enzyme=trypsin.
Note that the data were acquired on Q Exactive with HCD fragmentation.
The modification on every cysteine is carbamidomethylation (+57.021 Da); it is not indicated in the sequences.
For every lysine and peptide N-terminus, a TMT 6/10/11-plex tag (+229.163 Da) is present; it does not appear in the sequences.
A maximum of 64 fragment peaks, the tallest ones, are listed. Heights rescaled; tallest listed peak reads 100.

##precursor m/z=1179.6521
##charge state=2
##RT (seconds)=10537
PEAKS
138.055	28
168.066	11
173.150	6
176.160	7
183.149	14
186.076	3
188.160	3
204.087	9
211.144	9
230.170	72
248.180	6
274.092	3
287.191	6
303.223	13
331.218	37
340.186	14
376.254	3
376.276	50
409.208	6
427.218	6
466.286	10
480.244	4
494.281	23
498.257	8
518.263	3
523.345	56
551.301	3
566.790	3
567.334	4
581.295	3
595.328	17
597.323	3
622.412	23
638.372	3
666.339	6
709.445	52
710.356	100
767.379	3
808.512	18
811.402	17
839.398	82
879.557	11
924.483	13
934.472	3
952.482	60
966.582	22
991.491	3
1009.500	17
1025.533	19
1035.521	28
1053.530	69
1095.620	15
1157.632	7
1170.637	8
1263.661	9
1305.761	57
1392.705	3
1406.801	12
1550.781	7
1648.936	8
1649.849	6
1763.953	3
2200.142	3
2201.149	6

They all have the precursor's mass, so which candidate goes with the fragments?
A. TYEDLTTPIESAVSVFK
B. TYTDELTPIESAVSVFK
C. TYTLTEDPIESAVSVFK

TYTDELTPIESAVSVFK (B).

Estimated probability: 90%
Ions assigned: internal PI-CO = 183.149 | internal PI = 211.144 | intact tag = 230.170 | a(1) = 303.223 | b(1) = 331.218 | internal PIE = 340.186 | y(1) = 376.276 | internal PIES = 427.218 | a(2) = 466.286 | b(2) = 494.281 | internal PIESA = 498.257 | y(2) = 523.345 | a(3) = 567.334 | b(3) = 595.328 | internal PIESAV = 597.323 | y(3) = 622.412 | y(4) = 709.445 | b(4) = 710.356 | y(5) = 808.512 | a(5) = 811.402 | b(5) = 839.398 | y(6) = 879.557 | a(6) = 924.483 | b(6)-H2O = 934.472 | b(6) = 952.482 | y(7) = 966.582 | a(7) = 1025.533 | b(7)-H2O = 1035.521 | b(7) = 1053.530 | y(8) = 1095.620 | p-H2O^2+ = 1170.637 | b(9) = 1263.661 | y(10) = 1305.761 | b(10) = 1392.705 | y(11) = 1406.801 | b(12) = 1550.781 | y(13) = 1648.936 | b(13) = 1649.849 | y(14) = 1763.953